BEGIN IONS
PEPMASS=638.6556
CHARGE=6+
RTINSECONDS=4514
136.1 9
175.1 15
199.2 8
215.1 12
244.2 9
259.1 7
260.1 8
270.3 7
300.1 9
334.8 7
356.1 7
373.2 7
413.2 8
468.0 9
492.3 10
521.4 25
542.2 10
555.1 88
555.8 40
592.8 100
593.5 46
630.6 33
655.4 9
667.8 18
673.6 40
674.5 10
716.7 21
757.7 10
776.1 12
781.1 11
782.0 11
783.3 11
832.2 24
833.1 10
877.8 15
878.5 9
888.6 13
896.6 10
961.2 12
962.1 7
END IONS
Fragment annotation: 175.1 = y1+ | 260.1 = b2+ | 270.3 = y4++ | 334.8 = y5++ | 356.1 = b3-NH3+ | 373.2 = b3+ | 468.0 = y7++ | 542.2 = b5-NH3+ | 630.6 = y16+++ | 655.4 = b6-NH3+ | 673.6 = y17+++ | 716.7 = y18+++ | 783.3 = y20+++ | 832.2 = y14++ or b15-H2O++ | 877.8 = y23+++ | 888.6 = y15++ | 896.6 = b16-H2O++ or b8-NH3+ | 961.2 = b17-H2O++
Proposed peptide: QMLADLIQFHPGESLEEILTSSAPREHEEAHRR
Conf.: highly likely
Mods: none | Molecular formula: C164H260N50O54S | Mass error: +1.1 ppm | Explained intensity: 35% | Bond coverage: 12 of 32 | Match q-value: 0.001 | Protein: IQ motif containing GTPase activating protein 3 (Iqgap3, F8VQ29) | Protein positions: 1372-1404 | Species: Mus musculus | Order not shown by the fragments: Q1-M2, A4-H10, P11-E13, S14-L15, L19-E26, H27-E28, A30-R32

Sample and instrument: Sample organism: Mus musculus. Sample conditions: strain: TX1072 female embryonic stem cell line or derived clone; material: embryonic stem cell nuclear extract; extract: anti-FLAG immunoprecipitation, on-bead digest. The proteins had been digested by trypsin. MS2 spectra: HCD, acquired on Orbitrap Fusion. Fragment m/z values are accurate only to about 0.5.